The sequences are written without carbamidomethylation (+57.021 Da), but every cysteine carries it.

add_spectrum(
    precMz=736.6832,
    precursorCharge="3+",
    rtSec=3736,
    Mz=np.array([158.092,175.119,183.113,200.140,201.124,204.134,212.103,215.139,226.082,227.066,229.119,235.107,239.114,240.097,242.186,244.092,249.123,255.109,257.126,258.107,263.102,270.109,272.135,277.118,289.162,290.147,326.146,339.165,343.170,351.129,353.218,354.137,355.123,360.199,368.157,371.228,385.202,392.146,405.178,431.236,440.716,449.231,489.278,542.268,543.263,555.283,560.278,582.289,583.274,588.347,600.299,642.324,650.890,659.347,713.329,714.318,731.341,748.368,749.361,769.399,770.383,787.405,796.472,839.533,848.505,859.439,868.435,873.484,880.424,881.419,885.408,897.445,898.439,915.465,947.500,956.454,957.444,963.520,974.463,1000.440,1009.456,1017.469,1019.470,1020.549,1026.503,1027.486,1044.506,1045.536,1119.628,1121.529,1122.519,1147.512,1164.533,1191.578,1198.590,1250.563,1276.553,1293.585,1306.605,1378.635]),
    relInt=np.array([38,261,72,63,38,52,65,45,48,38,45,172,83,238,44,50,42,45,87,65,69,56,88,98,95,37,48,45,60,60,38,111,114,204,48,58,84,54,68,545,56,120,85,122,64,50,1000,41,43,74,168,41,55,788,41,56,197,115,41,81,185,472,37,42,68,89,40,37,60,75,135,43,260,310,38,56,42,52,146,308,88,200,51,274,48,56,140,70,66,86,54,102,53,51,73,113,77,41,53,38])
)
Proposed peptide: KLENDMK(+43.01)DFEQQVEAANR - very likely
PTMs: carbamylation on K7
Calculated monoisotopic mass: 2207.0277 Da
Share of listed intensity explained: 71%
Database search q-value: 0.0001
From protein: Myosin motor domain-containing protein (DPMN_026642, A0A9D4RDQ0)
Location: 1514-1531
Species: Dreissena polymorpha
Precursor neutral mass: 2207.028 Da
Residues whose order the peaks leave open: K1-L2, N4-D5
Interpreted peaks:
- 175.119: y1
- 289.162: y2
- 360.199: y3
- 431.236: y4
- 560.278: y5
- 659.347: y6
- 787.405: y7
- 915.465: y8
- 1044.506: y9
- 1191.578: y10
- 1306.605: y11
- 242.186: b2
- 371.228: b3
- 600.299: b5
- 731.341: b6
- 1017.469: b8
- 1164.533: b9
- 1293.585: b10
- 158.092: y1-17
- 272.135: y2-17
- 343.170: y3-17
- 542.268: y5-18
- 642.324: y6-17
- 769.399: y7-18
- 770.383: y7-17
- 385.202: y7-18(2+)
- 897.445: y8-18
- 898.439: y8-17
- 449.231: y8-18(2+)
- 1026.503: y9-18
- 1027.486: y9-17
- 353.218: b3-18
- 582.289: b5-18
- 583.274: b5-17
- 713.329: b6-18
- 714.318: b6-17
- 885.408: b7-17
- 1000.440: b8-17
- 1147.512: b9-17
- 1276.553: b10-17
- 201.124: int. VE-28
- 226.082: int. EN-18
- 229.119: int. VE
- 235.107: int. DF-28
- 240.097: int. EQ-18
- 244.092: int. EN
- 249.123: int. FE-28
- 257.126: int. QQ
- 258.107: int. EQ
- 263.102: int. DF
- 277.118: int. FE
- 392.146: int. DFE
- 405.178: int. FEQ

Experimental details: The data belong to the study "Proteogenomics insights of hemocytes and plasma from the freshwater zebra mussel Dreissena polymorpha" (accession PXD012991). Biological source: Dreissena polymorpha. enzyme=trypsin. The spectra were recorded on Q Exactive.